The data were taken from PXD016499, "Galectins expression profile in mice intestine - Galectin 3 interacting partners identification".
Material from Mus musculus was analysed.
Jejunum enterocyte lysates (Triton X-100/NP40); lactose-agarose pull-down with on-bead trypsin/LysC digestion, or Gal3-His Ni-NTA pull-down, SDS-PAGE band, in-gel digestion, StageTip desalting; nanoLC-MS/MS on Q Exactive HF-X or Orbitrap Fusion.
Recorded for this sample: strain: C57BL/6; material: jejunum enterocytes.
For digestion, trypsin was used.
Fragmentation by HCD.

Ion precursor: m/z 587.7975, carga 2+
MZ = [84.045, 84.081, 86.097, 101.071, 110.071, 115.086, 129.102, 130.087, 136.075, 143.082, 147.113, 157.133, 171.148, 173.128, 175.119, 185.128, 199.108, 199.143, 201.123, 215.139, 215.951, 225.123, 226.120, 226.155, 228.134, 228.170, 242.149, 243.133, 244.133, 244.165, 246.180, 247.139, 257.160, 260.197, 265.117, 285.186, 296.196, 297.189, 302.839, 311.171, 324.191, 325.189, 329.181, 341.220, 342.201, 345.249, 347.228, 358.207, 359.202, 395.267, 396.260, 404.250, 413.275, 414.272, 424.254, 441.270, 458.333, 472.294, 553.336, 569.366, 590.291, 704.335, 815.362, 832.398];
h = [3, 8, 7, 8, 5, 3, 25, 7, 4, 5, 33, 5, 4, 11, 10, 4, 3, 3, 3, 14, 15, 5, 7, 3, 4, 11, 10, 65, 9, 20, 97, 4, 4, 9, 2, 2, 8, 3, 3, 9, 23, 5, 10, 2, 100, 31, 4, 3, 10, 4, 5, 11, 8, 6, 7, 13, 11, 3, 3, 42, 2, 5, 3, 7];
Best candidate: AATVQNTMNPK [90%]
Precursor mass error: -0.6 ppm | Bond coverage: 8 of 10 | Protein: Ankyrin repeat and SAM domain-containing protein 4B (Anks4b, Q8K3X6) | Residues: 120-130 | Organism: Mus musculus | Residues the ladder does not order: T7-M8
Fragment matches: Q-NH3 immonium = 84.045, K-NH3 immonium = 84.081, Q immonium = 101.071, a2 = 115.086, y1-H2O = 129.102, y1-NH3 = 130.087, b2 = 143.082, y1 = 147.113, b3-H2O = 226.120, y2-H2O = 226.155, b3 = 244.133, y2 = 244.165, b4-H2O = 325.189, y3 = 358.207, y5 = 590.291, y6 = 704.335, y7-NH3 = 815.362, y7 = 832.398